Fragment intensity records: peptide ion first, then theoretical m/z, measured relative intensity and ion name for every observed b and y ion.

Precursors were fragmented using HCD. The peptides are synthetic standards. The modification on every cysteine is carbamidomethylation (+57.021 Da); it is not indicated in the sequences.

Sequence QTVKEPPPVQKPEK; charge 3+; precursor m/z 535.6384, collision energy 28
• 147.113 20% = y1+
• 230.114 9% = b2+
• 329.182 7% = b3+
• 342.190 20% = b6++
• 373.208 22% = y3+
• 390.716 17% = b7++
• 413.245 7% = y7++
• 439.243 13% = b8++
• 461.771 17% = y8++
• 501.303 15% = y4+
• 510.298 76% = y9++
• 574.819 7% = y10++
• 586.320 11% = b5+
• 629.362 41% = y5+
• 638.867 9% = y11++
• 683.372 15% = b6+
• 728.430 30% = y6+
• 825.483 100% = y7+
• 922.536 15% = y8+
• 1019.588 7% = y9+

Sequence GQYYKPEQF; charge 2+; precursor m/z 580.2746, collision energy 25
• 166.086 24% = y1+
• 186.087 88% = b2+
• 294.145 8% = y2+
• 349.151 24% = b3+
• 433.706 3% = b7++
• 487.735 6% = y7++
• 497.735 3% = b8++
• 512.214 6% = b4+
• 520.240 38% = y4+
• 640.309 1% = b5+
• 648.335 24% = y5+
• 811.398 45% = y6+
• 866.404 14% = b7+
• 974.462 100% = y7+
• 994.463 19% = b8+

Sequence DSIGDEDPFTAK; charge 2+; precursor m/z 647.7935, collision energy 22
• 147.113 16% = y1+
• 203.066 16% = b2+
• 218.150 9% = y2+
• 316.150 21% = b3+
• 319.198 7% = y3+
• 373.172 13% = b4+
• 488.199 8% = b5+
• 546.764 75% = y10++
• 563.319 25% = y5+
• 590.280 4% = y11++
• 617.241 4% = b6+
• 678.346 17% = y6+
• 732.268 6% = b7+
• 807.388 15% = y7+
• 922.415 20% = y8+
• 976.389 1% = b9+
• 979.437 100% = y9+
• 1077.437 2% = b10+
• 1092.521 6% = y10+

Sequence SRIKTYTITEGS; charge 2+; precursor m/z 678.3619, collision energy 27
• 292.114 29% = y3+
• 393.162 57% = y4+
• 482.285 14% = b8++
• 485.319 29% = b4+
• 532.809 43% = b9++
• 586.367 14% = b5+
• 597.330 86% = b10++
• 625.841 71% = b11++
• 749.430 29% = b6+
• 850.478 29% = b7+
• 963.562 100% = b8+
• 1064.610 29% = b9+

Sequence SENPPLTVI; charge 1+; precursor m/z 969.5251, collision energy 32
• 217.082 6% = b2+
• 331.125 9% = b3+
• 428.178 5% = b4+
• 525.230 4% = b5+
• 542.355 6% = y5+
• 638.314 5% = b6+
• 639.408 100% = y6+
• 739.362 8% = b7+
• 753.451 1% = y7+
• 838.430 7% = b8+

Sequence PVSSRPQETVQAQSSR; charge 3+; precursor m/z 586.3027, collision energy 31
• 175.119 1% = y1+
• 197.128 8% = b2+
• 284.160 1% = b3+
• 349.183 2% = y3+
• 441.227 2% = b8++
• 477.242 3% = y4+
• 491.751 6% = b9++
• 527.294 2% = b5+
• 541.285 1% = b10++
• 548.279 8% = y5+
• 615.807 2% = y11++
• 676.337 11% = y6+
• 737.374 5% = y13++
• 775.406 3% = y7+
• 780.890 100% = y14++
• 830.424 38% = y15++
• 876.453 3% = y8+
• 881.448 2% = b8+
• 982.495 3% = b9+
• 1081.564 3% = b10+
• 1230.607 2% = y11+

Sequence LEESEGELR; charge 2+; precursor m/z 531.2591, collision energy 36
• 175.119 17% = y1+
• 243.134 42% = b2+
• 288.203 33% = y2+
• 372.177 3% = b3+
• 417.246 3% = y3+
• 474.267 39% = y4+
• 603.310 17% = y5+
• 690.342 57% = y6+
• 819.384 100% = y7+
• 948.427 38% = y8+

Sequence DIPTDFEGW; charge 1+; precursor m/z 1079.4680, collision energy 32
• 205.097 35% = y1+
• 229.118 13% = b2+
• 262.119 45% = y2+
• 326.171 11% = b3+
• 391.161 16% = y3+
• 427.219 4% = b4+
• 538.230 14% = y4+
• 542.246 5% = b5+
• 653.257 4% = y5+
• 689.314 7% = b6+
• 754.304 3% = y6+
• 818.357 3% = b7+
• 851.357 100% = y7+

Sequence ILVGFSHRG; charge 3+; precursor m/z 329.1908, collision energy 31
• 185.103 2% = y3++
• 227.175 5% = b2+
• 228.619 6% = y4++
• 232.140 4% = y2+
• 302.154 9% = y5++
• 330.664 16% = y6++
• 369.199 13% = y3+
• 380.198 7% = y7++
• 456.231 45% = y4+
• 603.300 19% = y5+
• 660.321 100% = y6+
• 759.390 11% = y7+

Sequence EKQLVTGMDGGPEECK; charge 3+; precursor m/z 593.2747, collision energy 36
• 147.113 20% = y1+
• 258.145 24% = b2+
• 307.143 88% = y2+
• 331.644 70% = y5++
• 360.155 13% = y6++
• 386.203 15% = b3+
• 436.186 30% = y3+
• 499.287 16% = b4+
• 565.229 30% = y4+
• 598.356 14% = b5+
• 662.281 76% = y5+
• 699.404 3% = b6+
• 719.303 42% = y6+
• 756.425 16% = b7+
• 776.324 100% = y7+
• 891.351 95% = y8+
• 1022.392 10% = y9+
• 1079.413 18% = y10+
• 1180.461 9% = y11+

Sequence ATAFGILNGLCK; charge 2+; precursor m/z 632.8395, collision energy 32
• 147.113 11% = y1+
• 173.092 40% = b2+
• 244.129 13% = b3+
• 307.143 39% = y2+
• 391.198 2% = b4+
• 420.228 10% = y3+
• 448.219 5% = b5+
• 477.249 25% = y4+
• 511.279 5% = y9++
• 561.303 3% = b6+
• 591.292 41% = y5+
• 704.376 74% = y6+
• 817.460 20% = y7+
• 874.482 100% = y8+
• 1021.550 42% = y9+
• 1092.587 24% = y10+

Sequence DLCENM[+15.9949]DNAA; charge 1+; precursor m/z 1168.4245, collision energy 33
• 229.118 40% = b2+
• 275.135 8% = y3+
• 389.149 100% = b3+
• 518.192 40% = b4+
• 537.197 17% = y5+
• 632.234 33% = b5+
• 651.240 19% = y6+
• 779.270 41% = b6+
• 894.297 12% = b7+
• 940.314 4% = y8+
• 1079.377 15% = b9+